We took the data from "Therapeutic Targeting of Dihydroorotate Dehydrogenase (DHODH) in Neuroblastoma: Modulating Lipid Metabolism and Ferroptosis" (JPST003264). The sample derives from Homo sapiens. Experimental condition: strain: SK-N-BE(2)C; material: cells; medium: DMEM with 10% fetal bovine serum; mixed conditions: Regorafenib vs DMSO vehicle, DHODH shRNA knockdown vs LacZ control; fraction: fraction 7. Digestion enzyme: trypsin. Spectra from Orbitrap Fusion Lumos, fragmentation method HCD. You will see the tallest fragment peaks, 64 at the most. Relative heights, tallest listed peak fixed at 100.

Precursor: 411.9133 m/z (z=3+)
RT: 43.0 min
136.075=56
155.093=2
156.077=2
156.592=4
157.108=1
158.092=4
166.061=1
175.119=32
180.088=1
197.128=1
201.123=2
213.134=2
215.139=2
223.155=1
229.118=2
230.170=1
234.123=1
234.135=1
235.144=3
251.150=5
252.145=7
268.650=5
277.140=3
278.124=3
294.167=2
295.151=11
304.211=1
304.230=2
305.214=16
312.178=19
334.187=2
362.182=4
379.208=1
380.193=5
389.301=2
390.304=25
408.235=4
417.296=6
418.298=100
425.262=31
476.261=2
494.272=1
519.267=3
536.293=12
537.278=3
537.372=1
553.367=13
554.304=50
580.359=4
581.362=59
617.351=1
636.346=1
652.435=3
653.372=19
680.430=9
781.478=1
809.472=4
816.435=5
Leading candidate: [+304.2071]-LYVELHR
Posterior probability: 99%
Also possible: none
Calculated mass: 1232.7202 Da
Share of listed intensity explained: 90%
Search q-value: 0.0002
Source protein: UBX domain-containing protein 1 (UBXN1, Q04323)
Residues: 241-247
Neutral mass: 1232.718 Da
Fragment annotation: 418.30 = b1 | 581.36 = b2 | 136.08 = Y immonium | 554.30 = y4 | 175.12 = y1 | 425.26 = y3 | 390.30 = a1 | 653.37 = y5 | 312.18 = y2 | 305.21 = whole tag | 553.37 = a2 | 536.29 = y4-H2O | 295.15 = y2-NH3 | 680.43 = b3 | 268.65 = y4-H2O²⁺ | 380.19 = ELH internal | 816.44 = y6 | 251.15 = LH internal | 809.47 = b4 | 158.09 = y1-NH3 | 408.24 = y3-NH3 | 156.59 = y2²⁺ | 362.18 = ELH-H2O internal | 537.28 = y4-NH3 | 652.44 = a3 | 213.13 = y3²⁺ | 294.17 = y2-H2O | 201.12 = VE-CO internal | 229.12 = VE internal | 636.35 = y5-NH3 | 223.16 = LH-CO internal | 157.11 = y1-H2O | 781.48 = a4